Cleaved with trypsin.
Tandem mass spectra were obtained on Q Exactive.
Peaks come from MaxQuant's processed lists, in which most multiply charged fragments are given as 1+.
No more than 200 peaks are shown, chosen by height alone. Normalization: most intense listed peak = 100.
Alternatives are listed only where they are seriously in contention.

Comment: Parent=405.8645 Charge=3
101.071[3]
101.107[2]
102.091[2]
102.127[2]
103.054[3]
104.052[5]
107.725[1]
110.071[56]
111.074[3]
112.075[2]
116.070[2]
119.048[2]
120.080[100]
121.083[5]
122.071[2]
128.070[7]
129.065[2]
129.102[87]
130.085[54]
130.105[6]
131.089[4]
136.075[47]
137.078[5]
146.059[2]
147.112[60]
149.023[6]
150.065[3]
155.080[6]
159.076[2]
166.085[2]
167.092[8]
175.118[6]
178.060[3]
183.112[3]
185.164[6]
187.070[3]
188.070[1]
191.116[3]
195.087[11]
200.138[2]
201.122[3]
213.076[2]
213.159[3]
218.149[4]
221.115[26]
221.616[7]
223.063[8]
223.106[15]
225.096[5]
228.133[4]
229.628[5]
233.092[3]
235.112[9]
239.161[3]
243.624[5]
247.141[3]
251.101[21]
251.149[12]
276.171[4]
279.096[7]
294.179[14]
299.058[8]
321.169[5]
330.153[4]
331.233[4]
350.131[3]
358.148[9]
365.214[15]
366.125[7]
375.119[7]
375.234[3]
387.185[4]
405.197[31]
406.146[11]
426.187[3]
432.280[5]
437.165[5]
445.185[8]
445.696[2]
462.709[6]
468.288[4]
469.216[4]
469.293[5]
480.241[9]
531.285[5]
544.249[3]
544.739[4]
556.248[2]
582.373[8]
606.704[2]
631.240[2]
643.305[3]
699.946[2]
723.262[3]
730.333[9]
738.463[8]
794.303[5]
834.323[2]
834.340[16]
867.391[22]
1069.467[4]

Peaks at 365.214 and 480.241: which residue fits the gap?
The residue mass of aspartate (D) is 115.027, which matches the gap of 115.027.

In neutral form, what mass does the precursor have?
The value is 1214.572 Da, the product of (m/z − 1.00728) and 3.

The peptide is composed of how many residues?
10 residues.

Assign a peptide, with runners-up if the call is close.
KYGHSYDAFK [confident, 99%]

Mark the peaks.
147.112 is y1, 294.179 is y2, 365.214 is y3, 183.112 is y3^2, 480.241 is y4, 643.305 is y5, 730.333 is y6, 867.391 is y7, 462.709 is y8^2, 544.249 is y9^2, 243.624 is b4^2, 426.187 is b7^2, 1069.467 is b9, 129.102 is y1-18, 130.085 is y1-17, 276.171 is y2-18, 469.216 is b4-17, 235.112 is b4-17^2, 556.248 is b5-17, 834.340 is b7-17, 101.107 is a1, 159.076 is internal DA-28, 167.092 is internal GH-28, 187.070 is internal DA, 195.087 is internal GH, 223.106 is internal SY-28, 225.096 is internal HS, 233.092 is internal SY-18, 251.101 is internal SY, 279.096 is internal YD, 350.131 is internal YDA, 358.148 is internal YGH, 366.125 is internal SYD, 437.165 is internal SYDA, 110.071 is immonium H, 120.080 is immonium F, 136.075 is immonium Y, 111.074 is immonium H isotope, 121.083 is immonium F isotope, 130.105 is y1-18 isotope, 131.089 is y1-17 isotope, 137.078 is immonium Y isotope

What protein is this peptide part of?
Translation initiation factor eIF2 subunit alpha (DASC09_025790, A0AAV5QKV1, Saccharomycopsis crataegensis), residues 137 to 146.